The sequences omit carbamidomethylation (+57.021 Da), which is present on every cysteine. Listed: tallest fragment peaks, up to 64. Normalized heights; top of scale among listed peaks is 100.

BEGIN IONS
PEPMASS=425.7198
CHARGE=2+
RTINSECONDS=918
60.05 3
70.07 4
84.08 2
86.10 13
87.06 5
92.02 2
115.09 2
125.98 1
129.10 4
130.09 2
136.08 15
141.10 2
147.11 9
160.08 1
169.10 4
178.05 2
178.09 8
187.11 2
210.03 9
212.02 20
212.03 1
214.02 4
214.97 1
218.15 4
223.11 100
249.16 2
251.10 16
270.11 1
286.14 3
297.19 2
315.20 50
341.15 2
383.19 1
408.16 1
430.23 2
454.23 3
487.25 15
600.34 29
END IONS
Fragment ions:
- y1, 147.11
- y2, 218.15
- y3, 315.20
- y4, 430.23
- y5, 487.25
- y6, 600.34
- b2, 251.10
- y1-H2O, 129.10
- y1-NH3, 130.09
- y3-H2O, 297.19
- a1, 60.05
- a2, 223.11
- int PA-CO, 141.10
- int PA, 169.10
- int GDP, 270.11
- int LGD, 286.14
- int GDPA, 341.15
- int LGDP, 383.19
- imm. P, 70.07
- imm. K-NH3, 84.08
- imm. L/I, 86.10
- imm. Y, 136.08
Best candidate: SYLGDPAK
How sure: confident
Modifications: none; Chemical formula: C38H59N9O13; Calculated monoisotopic mass: 849.4232 Da; Error: +2.1 ppm; Intensity explained: 82%; Measured neutral mass: 849.425 Da; Residues whose order the peaks leave open: S1-Y2

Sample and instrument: The origin of the sample is Candidatus Nitrospira inopinata. The protease used was trypsin. The mass spectrometer used was Q Exactive HF, with HCD as the fragmentation method.